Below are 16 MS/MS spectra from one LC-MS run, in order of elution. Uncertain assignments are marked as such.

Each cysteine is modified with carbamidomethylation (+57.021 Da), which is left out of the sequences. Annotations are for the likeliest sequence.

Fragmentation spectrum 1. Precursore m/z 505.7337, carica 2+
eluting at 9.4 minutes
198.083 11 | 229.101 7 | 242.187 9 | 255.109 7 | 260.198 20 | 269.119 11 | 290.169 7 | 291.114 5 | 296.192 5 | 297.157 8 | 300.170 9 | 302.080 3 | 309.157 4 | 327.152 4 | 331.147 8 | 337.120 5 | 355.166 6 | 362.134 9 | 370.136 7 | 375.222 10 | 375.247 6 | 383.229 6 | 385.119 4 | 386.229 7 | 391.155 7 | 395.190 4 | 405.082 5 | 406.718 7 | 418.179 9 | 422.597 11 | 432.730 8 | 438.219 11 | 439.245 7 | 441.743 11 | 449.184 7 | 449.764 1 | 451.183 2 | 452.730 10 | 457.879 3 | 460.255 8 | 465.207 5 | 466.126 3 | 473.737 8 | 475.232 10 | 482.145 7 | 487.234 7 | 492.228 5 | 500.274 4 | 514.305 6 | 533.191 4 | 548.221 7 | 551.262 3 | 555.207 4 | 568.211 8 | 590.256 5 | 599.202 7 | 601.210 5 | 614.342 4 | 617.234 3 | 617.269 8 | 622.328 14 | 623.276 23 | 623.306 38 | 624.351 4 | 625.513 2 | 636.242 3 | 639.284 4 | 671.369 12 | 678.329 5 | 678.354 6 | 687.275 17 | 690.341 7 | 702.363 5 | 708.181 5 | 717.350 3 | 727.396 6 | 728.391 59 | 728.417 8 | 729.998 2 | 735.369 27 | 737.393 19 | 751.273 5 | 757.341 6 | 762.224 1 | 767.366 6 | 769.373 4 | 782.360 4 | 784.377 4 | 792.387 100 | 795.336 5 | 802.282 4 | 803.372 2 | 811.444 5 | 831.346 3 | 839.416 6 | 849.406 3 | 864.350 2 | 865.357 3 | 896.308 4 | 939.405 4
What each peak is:
m/z 260.198: y2 +LK
m/z 375.222: y3 +D
m/z 678.354: y6 +GM[Oxidation]V
m/z 735.369: y7 +G
m/z 792.387: y8 +G
m/z 636.242: b7
m/z 751.273: b8 +D
m/z 864.350: b9 +L
m/z 242.187: y2-18
m/z 671.369: y7-64
m/z 717.350: y7-18
m/z 728.391: y8-64
m/z 687.275: b8-64
m/z 473.737: parent-64^2
m/z 362.134: internal-M[Oxidation]VD
Best hit: AM[Oxidation]GGGM[Oxidation]VDLK - 99%

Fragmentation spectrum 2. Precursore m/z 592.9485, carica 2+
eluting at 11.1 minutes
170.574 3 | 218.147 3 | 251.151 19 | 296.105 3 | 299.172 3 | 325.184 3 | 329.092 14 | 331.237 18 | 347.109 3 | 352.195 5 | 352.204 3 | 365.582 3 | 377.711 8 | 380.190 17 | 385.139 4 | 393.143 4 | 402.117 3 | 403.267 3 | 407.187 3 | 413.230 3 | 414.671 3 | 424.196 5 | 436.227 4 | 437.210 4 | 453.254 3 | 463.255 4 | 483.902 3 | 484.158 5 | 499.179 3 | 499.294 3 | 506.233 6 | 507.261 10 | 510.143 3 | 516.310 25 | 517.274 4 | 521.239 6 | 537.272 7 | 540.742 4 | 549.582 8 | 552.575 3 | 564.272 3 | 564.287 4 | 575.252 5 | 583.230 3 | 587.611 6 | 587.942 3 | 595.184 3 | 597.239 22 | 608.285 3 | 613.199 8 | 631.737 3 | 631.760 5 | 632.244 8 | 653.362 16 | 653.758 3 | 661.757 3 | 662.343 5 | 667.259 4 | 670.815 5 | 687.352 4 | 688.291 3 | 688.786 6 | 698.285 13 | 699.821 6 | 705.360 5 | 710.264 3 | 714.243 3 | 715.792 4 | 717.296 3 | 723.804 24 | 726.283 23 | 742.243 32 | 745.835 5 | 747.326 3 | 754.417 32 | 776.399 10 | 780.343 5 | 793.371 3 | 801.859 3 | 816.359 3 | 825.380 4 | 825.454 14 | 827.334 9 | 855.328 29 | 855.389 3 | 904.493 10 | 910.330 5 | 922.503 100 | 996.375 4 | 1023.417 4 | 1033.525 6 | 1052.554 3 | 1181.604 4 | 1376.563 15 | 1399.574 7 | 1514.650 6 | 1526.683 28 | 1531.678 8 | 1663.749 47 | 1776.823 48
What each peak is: no ion series assigned
Best hit: no confident match

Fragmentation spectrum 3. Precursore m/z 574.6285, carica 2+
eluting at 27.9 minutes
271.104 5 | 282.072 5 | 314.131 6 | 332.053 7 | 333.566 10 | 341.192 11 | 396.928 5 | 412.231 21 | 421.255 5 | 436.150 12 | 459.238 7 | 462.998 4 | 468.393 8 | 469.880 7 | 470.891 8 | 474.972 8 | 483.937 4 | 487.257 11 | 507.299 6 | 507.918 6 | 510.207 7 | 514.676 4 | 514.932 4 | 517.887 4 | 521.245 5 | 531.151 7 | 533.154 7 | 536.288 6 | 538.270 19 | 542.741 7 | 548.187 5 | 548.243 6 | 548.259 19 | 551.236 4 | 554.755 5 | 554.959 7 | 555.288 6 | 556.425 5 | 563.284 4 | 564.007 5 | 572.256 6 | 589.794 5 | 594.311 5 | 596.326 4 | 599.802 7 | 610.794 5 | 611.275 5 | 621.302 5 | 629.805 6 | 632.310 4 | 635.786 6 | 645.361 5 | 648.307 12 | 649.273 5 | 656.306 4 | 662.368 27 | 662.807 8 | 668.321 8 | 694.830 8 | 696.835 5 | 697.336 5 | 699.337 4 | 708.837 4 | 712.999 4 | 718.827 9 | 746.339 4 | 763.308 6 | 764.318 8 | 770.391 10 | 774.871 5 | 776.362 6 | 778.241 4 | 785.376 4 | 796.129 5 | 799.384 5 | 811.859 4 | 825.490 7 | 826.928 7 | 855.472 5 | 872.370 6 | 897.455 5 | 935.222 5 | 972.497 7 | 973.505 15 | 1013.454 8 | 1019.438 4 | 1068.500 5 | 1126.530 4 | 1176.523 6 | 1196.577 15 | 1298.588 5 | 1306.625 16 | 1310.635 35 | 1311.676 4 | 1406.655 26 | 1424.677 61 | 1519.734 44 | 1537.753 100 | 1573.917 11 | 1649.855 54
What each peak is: no ion series assigned
Best hit: not identified

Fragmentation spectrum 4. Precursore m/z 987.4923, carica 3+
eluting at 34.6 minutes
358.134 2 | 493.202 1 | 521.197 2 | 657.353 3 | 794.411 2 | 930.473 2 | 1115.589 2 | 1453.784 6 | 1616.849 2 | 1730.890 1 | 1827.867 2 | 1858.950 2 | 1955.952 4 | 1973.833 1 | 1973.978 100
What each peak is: no ion series assigned
Best hit: no peptide assigned
Seems to contain ions of: DQNYPGAIAIHHPNVAEK, 2+, precursor 987.50. Ions: b3 358.134, b4 521.197, y6 657.353, y7 794.411, y10 1115.589, y14 1453.784, y15 1616.849, y16 1730.890, b17 1827.867, y17 1858.950

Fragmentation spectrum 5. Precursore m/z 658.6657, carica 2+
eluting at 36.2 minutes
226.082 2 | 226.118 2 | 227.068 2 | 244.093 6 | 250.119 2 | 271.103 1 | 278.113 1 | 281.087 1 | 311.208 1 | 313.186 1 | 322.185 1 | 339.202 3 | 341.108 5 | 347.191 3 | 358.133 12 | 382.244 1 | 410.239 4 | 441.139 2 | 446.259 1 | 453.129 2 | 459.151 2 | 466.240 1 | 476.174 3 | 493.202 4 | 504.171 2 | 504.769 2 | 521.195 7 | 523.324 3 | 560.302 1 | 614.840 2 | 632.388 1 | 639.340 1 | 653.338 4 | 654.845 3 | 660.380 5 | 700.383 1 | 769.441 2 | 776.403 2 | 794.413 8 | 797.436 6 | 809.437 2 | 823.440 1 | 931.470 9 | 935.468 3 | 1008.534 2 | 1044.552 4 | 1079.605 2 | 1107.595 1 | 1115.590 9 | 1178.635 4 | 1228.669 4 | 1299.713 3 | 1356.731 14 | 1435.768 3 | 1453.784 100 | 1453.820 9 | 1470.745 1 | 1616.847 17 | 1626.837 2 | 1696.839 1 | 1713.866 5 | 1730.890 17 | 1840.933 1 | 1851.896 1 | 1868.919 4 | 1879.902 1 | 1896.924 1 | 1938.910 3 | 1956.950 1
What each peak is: no ion series assigned
Best hit: not identified
Seems to contain ions of: DQNYPGAIAIHHPNVAEK, 3+, precursor 658.66. Ions: b2 244.093, y3 347.191, b3 358.133, y4 446.259, b4 521.195, y5 560.302, y7 794.413, y8 931.470, y9 1044.552, y10 1115.590, y12 1299.713, y13 1356.731, y14 1453.784, y15 1616.847, y16 1730.890

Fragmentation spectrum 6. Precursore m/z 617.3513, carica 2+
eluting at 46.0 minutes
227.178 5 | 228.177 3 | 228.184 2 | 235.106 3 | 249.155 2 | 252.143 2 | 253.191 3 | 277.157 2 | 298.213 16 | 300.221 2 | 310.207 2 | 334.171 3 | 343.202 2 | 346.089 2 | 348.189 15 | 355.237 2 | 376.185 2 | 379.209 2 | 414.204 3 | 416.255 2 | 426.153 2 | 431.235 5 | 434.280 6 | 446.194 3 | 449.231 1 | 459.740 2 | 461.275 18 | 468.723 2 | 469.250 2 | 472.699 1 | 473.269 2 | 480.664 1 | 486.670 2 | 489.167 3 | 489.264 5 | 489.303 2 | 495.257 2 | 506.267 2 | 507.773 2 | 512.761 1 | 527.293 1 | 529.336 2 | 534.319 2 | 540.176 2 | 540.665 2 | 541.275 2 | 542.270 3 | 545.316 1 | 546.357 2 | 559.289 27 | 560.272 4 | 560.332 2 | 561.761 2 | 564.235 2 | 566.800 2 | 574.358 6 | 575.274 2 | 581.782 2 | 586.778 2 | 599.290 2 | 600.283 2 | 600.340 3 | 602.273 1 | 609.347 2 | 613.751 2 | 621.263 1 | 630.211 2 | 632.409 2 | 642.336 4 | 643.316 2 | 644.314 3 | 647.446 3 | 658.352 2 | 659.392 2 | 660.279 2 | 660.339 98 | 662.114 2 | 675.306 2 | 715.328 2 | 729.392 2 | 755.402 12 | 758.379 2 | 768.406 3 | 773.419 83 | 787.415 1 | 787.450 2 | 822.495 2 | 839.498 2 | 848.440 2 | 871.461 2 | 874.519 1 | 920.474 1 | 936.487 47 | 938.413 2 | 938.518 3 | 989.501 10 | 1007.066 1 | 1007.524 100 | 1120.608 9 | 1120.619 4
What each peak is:
m/z 431.235: y4
m/z 559.289: y5 +Q
m/z 660.339: y6 +T
m/z 773.419: y7 +L
m/z 936.487: y8 +Y
m/z 1007.524: y9 +A
m/z 1120.608: y10 +L
m/z 227.178: b2 +LL
m/z 298.213: b3 +A
m/z 461.275: b4 +Y
m/z 574.358: b5 +L
m/z 414.204: y4-17
m/z 542.270: y5-17
m/z 642.336: y6-18
m/z 643.316: y6-17
m/z 459.740: y8-18^2
m/z 495.257: y9-18^2
m/z 235.106: internal-AY
m/z 348.189: internal-LAY
Best hit: LLAYLTQAQGR - 99%

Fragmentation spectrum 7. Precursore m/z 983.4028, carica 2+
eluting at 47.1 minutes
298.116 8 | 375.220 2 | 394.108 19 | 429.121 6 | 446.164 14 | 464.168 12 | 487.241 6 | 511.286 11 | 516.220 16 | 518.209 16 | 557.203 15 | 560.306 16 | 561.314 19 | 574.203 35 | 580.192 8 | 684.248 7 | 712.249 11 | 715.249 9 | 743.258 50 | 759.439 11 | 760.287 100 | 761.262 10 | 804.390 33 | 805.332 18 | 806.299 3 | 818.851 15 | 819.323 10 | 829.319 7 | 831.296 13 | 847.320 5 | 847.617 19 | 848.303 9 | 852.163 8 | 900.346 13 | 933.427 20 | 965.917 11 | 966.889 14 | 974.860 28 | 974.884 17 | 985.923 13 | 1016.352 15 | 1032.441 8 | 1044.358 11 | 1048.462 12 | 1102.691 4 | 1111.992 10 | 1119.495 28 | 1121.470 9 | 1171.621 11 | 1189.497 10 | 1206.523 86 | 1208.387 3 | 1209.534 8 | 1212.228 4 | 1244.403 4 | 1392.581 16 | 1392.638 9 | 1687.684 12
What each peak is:
m/z 560.306: y5
m/z 804.390: y7 +DE
m/z 933.427: y8 +E
m/z 1048.462: y9 +D
m/z 1119.495: y10 +A
m/z 1206.523: y11 +S
m/z 1392.581: y12 +W
m/z 574.203: b5
m/z 760.287: b6 +W
m/z 847.320: b7 +S
m/z 516.220: y9-17^2
m/z 1189.497: y11-17
m/z 429.121: b4-17
m/z 743.258: b6-17
m/z 829.319: b7-18
m/z 900.346: b8-18
m/z 1016.352: b9-17
m/z 819.323: a7
m/z 974.884: parent-17^2
Best hit: [Acetyl]-SSDNQWSADEDEGQLSR - 90%

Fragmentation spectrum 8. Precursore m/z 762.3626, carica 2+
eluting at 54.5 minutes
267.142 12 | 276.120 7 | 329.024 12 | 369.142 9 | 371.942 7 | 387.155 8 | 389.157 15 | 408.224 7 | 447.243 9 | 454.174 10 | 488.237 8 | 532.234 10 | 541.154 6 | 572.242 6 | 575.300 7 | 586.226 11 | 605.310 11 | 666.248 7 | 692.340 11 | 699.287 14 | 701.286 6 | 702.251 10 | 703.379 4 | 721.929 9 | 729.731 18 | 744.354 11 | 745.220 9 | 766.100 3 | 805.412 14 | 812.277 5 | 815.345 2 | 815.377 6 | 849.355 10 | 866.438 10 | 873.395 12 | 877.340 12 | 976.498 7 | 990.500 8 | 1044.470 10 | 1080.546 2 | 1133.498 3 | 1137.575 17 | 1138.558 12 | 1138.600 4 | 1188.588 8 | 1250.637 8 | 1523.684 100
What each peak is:
m/z 605.310: y5
m/z 692.340: y6 +S
m/z 805.412: y7 +L
m/z 990.500: y9 +NA
m/z 1137.575: y10 +F
m/z 387.155: b3 +EEQ
m/z 369.142: b3-18
m/z 701.286: b6-18
m/z 815.345: b7-17
Best hit: EEQFNALSSELEK - 90%

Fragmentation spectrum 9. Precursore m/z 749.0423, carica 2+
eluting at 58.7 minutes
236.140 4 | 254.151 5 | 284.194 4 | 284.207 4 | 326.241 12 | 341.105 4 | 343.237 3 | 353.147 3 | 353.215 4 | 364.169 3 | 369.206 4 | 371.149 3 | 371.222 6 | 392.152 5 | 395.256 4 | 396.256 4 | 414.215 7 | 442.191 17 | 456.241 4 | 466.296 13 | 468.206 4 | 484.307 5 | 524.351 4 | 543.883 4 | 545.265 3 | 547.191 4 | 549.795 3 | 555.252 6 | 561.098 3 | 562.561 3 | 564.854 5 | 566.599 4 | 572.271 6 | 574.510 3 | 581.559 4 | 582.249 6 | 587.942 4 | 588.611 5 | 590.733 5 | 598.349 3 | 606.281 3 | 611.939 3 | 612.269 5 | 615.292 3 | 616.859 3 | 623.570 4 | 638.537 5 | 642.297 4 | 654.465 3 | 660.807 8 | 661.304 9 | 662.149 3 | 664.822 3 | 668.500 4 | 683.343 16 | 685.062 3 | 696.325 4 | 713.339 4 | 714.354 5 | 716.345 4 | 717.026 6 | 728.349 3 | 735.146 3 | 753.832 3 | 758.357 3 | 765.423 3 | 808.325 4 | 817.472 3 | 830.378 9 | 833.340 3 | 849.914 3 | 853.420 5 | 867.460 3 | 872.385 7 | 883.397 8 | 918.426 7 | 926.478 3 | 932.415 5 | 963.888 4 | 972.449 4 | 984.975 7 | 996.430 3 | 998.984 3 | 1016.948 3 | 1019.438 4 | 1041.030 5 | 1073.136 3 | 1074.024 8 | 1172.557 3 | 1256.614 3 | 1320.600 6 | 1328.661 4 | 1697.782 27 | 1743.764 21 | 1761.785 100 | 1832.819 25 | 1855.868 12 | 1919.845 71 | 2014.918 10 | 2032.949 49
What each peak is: no ion series assigned
Best hit: unassigned

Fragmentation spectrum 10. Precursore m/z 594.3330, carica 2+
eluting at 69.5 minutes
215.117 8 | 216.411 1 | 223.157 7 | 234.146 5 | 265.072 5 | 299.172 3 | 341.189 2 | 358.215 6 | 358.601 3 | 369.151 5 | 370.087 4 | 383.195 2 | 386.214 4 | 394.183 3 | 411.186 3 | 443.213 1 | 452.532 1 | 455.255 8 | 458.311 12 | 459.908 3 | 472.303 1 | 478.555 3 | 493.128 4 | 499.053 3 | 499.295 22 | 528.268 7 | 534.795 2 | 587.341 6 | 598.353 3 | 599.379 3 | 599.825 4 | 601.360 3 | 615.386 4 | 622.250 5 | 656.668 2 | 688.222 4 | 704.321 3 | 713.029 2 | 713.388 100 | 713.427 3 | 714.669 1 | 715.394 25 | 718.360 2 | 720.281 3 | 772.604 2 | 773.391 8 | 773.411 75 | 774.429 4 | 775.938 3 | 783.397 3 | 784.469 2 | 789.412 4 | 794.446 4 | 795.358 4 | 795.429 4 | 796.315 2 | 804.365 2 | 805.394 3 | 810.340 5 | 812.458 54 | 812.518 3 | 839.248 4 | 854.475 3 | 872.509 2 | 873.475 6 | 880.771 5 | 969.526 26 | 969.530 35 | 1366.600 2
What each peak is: no ion series assigned
Best hit: no reliable match

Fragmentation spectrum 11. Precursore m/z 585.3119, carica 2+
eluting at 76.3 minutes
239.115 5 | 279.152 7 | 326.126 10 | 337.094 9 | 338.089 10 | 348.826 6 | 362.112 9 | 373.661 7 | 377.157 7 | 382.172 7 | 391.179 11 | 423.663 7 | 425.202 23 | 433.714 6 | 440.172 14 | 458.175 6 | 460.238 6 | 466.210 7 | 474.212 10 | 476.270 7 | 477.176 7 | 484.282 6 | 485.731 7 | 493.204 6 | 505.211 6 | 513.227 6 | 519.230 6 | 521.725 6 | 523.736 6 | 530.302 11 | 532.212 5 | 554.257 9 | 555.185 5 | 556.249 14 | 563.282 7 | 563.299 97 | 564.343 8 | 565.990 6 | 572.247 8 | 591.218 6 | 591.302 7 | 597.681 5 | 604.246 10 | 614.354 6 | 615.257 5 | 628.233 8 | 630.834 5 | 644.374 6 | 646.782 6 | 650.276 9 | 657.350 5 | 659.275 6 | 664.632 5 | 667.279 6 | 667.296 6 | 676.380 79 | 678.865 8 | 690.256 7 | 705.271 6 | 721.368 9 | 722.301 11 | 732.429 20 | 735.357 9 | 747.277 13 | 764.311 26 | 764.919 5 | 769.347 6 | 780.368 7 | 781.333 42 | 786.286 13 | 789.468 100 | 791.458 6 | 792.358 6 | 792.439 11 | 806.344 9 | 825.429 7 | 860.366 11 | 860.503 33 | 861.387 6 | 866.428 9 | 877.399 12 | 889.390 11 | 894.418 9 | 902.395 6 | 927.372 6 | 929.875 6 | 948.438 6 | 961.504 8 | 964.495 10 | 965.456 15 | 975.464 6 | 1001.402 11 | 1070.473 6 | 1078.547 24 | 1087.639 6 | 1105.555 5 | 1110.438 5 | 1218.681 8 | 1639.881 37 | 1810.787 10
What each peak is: no ion series assigned
Best hit: unidentified

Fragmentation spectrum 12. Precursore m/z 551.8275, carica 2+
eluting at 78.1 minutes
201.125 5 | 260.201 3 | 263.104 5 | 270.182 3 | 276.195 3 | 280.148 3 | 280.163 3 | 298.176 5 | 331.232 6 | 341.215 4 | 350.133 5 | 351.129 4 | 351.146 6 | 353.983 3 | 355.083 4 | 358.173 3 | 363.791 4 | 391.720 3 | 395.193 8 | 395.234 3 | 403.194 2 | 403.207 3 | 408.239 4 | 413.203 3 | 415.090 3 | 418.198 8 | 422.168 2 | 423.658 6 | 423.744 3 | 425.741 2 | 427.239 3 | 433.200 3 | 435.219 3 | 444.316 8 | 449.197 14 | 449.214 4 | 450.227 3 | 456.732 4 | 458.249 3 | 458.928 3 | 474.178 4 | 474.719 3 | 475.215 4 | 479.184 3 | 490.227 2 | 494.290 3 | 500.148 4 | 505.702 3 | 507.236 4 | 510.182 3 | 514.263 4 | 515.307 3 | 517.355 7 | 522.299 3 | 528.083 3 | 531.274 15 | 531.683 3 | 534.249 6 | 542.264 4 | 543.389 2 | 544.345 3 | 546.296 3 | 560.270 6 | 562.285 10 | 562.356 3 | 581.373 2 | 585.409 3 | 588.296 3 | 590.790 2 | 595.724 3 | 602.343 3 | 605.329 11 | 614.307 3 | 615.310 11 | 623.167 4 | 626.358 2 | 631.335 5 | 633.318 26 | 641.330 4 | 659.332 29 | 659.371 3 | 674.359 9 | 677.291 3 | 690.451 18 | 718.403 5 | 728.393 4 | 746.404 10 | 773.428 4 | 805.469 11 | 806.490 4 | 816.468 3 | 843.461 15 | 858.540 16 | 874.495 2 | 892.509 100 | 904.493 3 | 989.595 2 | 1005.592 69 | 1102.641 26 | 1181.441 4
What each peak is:
m/z 260.201: y2 +LK
m/z 331.232: y3 +A
m/z 444.316: y4 +L
m/z 543.389: y5 +V
m/z 690.451: y6 +F
m/z 805.469: y7 +D
m/z 892.509: y8 +S
m/z 1005.592: y9 +L
m/z 298.176: b3 +PLS
m/z 413.203: b4 +D
m/z 560.270: b5 +F
m/z 659.332: b6 +V
m/z 843.461: b8 +LA
m/z 874.495: y8-18
m/z 494.290: y9-18^2
m/z 280.163: b3-18
m/z 395.193: b4-18
m/z 542.264: b5-18
m/z 641.330: b6-18
m/z 270.182: a3
m/z 1102.641: parent
m/z 350.133: internal-SDF
Best hit: PLSDFVLALK - 99%

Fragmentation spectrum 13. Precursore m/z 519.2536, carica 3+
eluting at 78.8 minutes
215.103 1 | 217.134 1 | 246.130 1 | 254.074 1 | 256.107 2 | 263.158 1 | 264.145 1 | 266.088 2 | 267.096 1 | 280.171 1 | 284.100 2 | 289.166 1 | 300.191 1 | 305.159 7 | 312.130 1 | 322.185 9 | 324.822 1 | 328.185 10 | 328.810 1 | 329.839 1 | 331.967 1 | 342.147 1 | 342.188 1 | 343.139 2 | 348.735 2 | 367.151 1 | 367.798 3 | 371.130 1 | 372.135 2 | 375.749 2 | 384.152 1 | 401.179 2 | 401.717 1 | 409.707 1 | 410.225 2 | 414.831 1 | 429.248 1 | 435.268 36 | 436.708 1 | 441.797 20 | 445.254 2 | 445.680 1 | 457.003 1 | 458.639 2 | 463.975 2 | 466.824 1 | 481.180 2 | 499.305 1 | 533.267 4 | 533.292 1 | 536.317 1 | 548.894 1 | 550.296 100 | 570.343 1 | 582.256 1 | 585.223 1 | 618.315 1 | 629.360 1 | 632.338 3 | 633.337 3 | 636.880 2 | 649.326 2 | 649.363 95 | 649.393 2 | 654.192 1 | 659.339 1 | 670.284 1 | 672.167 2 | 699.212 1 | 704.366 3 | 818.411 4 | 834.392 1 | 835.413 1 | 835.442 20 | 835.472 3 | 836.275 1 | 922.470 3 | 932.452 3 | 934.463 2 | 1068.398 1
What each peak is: no ion series assigned
Best hit: no reliable match

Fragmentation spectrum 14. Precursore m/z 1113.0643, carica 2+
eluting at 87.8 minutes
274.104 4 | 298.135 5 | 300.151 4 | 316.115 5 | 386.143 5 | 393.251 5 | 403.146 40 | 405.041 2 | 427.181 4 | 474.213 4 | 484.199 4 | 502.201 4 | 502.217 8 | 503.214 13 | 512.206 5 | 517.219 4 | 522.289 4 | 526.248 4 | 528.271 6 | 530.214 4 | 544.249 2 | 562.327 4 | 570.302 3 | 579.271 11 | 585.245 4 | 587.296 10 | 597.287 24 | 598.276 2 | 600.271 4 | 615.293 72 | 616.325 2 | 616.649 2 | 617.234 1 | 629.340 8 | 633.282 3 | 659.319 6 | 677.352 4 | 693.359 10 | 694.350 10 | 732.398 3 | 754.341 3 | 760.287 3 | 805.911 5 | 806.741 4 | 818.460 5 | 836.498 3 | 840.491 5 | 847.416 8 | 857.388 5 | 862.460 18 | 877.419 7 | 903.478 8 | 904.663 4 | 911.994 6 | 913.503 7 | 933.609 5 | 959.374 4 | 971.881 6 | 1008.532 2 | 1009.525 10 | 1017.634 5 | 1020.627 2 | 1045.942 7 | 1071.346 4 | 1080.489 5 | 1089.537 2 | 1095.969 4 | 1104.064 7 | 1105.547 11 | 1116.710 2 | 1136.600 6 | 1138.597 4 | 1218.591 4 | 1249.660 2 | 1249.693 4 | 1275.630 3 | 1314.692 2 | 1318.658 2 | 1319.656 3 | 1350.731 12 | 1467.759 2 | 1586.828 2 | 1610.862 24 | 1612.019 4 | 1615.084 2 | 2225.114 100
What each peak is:
m/z 393.251: y3 +VFK
m/z 522.289: y4 +E
m/z 693.359: y6 +GN
m/z 1008.532: y9 +TTI
m/z 1136.600: y10 +Q
m/z 1249.693: y11 +L
m/z 1350.731: y12 +T
m/z 1610.862: y14 +PY
m/z 805.911: y14^2
m/z 862.460: y15^2 +L
m/z 911.994: y16^2 +V
m/z 274.104: b3 +SDA
m/z 403.146: b4 +E
m/z 502.217: b5 +V
m/z 615.293: b6 +L
m/z 1089.537: b10
m/z 1318.658: b12 +QT
m/z 903.478: y16-17^2
m/z 484.199: b5-18
m/z 597.287: b6-18
m/z 694.350: b7-18
m/z 857.388: b8-18
m/z 1104.064: parent-18^2
m/z 316.115: internal-DAE
Best hit: SDAEVLPYTLQTTIGNEVFK - 99%

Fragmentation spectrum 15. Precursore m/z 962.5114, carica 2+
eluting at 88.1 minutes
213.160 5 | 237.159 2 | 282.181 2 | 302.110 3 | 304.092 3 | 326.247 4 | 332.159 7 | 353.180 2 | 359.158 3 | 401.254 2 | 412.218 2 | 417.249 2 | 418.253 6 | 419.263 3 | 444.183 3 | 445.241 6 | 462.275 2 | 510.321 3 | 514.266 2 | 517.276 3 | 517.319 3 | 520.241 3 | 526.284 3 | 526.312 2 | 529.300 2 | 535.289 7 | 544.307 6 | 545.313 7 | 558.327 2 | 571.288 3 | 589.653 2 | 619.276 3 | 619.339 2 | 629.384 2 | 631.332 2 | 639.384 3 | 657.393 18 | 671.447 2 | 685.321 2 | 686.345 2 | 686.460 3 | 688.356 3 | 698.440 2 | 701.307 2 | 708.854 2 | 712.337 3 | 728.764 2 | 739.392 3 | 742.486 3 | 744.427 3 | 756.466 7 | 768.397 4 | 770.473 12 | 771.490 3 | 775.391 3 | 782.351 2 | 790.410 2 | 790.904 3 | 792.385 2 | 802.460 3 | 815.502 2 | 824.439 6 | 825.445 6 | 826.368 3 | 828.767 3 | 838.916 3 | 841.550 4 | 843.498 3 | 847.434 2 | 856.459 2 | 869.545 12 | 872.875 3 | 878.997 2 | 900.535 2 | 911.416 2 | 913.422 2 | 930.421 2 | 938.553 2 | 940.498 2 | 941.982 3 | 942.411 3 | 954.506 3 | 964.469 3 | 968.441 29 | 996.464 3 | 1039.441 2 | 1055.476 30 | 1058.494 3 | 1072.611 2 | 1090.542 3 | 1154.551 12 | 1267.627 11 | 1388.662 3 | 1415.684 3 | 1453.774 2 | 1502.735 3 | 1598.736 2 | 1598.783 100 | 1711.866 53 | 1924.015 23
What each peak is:
m/z 535.289: y4
m/z 739.392: y6 +GF
m/z 911.416: y8 +GD
m/z 968.441: y9 +G
m/z 1055.476: y10 +S
m/z 1154.551: y11 +V
m/z 1267.627: y12 +L
m/z 1598.783: y15 +PSF
m/z 1711.866: y16 +L
m/z 213.160: b2 +VI
m/z 326.247: b3 +L
m/z 510.321: b5 +PS
m/z 657.393: b6 +F
m/z 770.473: b7 +L
m/z 869.545: b8 +V
m/z 517.276: y4-18
m/z 790.410: y7-64
m/z 1090.542: y11-64
m/z 790.904: y15-18^2
m/z 847.434: y16-18^2
m/z 639.384: b6-18
m/z 938.553: b9-18
m/z 742.486: a7
m/z 841.550: a8
m/z 1924.015: parent
m/z 332.159: internal-PSF
m/z 445.241: internal-LPSF
m/z 544.307: internal-PSFLV
Best hit: VILPSFLVSGGDGFQM[Oxidation]IK - 99%

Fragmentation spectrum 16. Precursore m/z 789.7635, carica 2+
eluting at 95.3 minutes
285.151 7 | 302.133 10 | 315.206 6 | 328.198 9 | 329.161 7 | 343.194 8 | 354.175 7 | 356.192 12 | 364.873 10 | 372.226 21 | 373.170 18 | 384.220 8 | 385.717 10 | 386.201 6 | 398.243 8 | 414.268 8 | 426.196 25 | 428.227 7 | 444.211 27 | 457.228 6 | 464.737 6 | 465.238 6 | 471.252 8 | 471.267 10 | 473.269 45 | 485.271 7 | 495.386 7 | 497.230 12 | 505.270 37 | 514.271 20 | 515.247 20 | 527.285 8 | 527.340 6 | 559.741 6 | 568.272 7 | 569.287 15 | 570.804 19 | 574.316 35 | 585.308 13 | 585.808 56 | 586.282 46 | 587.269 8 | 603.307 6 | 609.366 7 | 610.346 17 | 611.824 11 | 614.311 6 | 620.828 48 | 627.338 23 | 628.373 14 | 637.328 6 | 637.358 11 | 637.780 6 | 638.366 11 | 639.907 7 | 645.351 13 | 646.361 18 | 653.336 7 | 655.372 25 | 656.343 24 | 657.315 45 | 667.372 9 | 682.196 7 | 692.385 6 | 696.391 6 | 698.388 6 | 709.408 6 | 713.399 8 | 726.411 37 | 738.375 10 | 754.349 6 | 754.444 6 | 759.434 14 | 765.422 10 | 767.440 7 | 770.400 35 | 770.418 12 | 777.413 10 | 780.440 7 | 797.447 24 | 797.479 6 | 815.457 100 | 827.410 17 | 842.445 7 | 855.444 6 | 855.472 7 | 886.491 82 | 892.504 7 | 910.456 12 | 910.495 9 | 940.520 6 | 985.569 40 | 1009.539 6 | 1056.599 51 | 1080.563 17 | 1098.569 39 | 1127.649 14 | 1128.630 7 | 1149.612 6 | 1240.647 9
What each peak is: no ion series assigned
Best hit: no peptide assigned

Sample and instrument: Sample: Bos taurus. Experimental condition: material: pool of 4 embryos; time: 4-6 cell stage. Protease for the digest: trypsin. The mass spectrometer was timsTOF.